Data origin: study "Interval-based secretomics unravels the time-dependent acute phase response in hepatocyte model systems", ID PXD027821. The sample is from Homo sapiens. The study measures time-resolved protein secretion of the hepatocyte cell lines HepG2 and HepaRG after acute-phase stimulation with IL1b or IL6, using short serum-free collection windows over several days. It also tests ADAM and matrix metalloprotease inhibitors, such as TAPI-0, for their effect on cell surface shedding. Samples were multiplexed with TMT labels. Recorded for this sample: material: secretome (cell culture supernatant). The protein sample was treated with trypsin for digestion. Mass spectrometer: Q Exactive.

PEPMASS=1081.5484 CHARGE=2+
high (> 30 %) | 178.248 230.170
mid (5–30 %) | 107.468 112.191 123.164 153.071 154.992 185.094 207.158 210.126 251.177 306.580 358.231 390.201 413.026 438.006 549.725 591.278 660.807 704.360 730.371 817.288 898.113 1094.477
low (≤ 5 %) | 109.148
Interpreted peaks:
b1 +[TMT6plex]-C[Carbamidomethyl]	390.20
b3 +SN	591.28
b4 +L	704.36
b7 +C[Carbamidomethyl]TE	1094.48
cleaved tag	230.17
Proposed peptides:
1. [TMT6plex]-C[Carbamidomethyl]SNLC[Carbamidomethyl]TEIVEYTSK[TMT6plex] (prob. 0.90)
Modified residues: a TMT 6/10/11-plex tag on the N-terminus, carbamidomethylation on C1, carbamidomethylation on C5 and a TMT 6/10/11-plex tag on K14; Error: +1.0 ppm; Cleavages seen: 4 of 13; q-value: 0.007; Protein match: Ribonucleoside-diphosphate reductase large subunit (RRM1, P23921); Taxon: Homo sapiens; Precursor neutral mass: 2161.082 Da; Order taken from the database: S2-N3, C5-E7, I8-K14